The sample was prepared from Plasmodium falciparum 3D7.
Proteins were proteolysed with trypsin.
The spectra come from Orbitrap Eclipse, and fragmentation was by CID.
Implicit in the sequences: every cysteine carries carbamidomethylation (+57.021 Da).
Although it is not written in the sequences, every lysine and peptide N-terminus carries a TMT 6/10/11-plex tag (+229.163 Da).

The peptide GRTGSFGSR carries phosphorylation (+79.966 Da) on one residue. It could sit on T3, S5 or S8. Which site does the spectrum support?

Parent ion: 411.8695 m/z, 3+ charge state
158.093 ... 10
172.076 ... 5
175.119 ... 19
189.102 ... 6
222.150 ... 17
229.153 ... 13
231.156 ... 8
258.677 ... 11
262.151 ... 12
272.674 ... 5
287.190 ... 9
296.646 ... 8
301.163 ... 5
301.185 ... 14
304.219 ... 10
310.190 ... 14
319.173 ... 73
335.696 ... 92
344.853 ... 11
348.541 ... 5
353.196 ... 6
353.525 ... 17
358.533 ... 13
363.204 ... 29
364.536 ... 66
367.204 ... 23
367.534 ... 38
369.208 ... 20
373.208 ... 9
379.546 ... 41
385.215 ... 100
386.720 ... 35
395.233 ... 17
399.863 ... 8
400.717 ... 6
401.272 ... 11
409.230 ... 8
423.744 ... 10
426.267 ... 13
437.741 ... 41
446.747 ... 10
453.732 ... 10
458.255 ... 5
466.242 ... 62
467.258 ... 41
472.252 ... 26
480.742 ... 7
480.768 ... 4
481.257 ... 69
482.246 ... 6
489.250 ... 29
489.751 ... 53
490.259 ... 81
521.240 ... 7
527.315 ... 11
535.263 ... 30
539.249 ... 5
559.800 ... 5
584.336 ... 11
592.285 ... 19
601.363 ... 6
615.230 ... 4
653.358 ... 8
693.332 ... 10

GRTGS(ph)FGSR, modified at S5. b_3++ at 272.674, b_4++ at 301.185 and b_4+ at 601.363 can be explained by S5 but not by T3. The modification must be on S5, not on S8, to fit y_2+ at 262.151, y_3+ at 319.173 and y_4+ at 466.242.

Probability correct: 99%
Explained peaks: {"158.093": "y_1-NH3+", "175.119": "y_1+", "222.150": "b_2++", "262.151": "y_2+", "272.674": "b_3++", "287.190": "b_1+", "296.646": "y_6-H3PO4++", "301.163": "y_3-H2O+", "301.185": "b_4++", "319.173": "y_3+", "335.696": "b_5-H3PO4++", "409.230": "b_6-H3PO4++", "426.267": "b_2-NH3+", "437.741": "b_7-H3PO4++", "466.242": "y_4+", "481.257": "b_8-H3PO4++", "521.240": "b_8-H2O++", "527.315": "b_3-NH3+", "535.263": "y_5-H3PO4+", "584.336": "b_4-NH3+", "592.285": "y_6-H3PO4+", "601.363": "b_4+", "615.230": "y_5-H2O+", "693.332": "y_7-H3PO4+"}